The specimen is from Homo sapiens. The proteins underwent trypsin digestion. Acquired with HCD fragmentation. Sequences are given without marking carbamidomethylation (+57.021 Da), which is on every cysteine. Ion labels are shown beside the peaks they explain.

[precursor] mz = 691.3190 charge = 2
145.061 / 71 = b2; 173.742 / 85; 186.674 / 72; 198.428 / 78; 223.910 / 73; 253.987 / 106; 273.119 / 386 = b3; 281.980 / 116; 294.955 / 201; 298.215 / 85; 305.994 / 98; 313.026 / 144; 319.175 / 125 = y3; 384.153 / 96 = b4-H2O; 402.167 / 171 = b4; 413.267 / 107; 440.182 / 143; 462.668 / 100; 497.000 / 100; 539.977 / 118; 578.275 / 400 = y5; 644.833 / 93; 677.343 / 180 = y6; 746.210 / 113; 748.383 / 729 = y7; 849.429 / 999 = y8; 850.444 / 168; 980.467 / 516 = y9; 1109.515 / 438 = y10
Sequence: SGQEMTAVMQSGR
Estimated confidence: 0.99
Calculated mass: 1380.6126 Da
Precursor mass error: +7.9 ppm
Explained intensity: 67%
Bonds covered: 8 of 12
From protein: Transmembrane and coiled-coil domains protein 1 (TMCC1, O94876)
Location: 141-153
Organism: Homo sapiens
Observed mass: 1380.623 Da
Order taken from the database: S1-G2, M9-Q10, S11-R13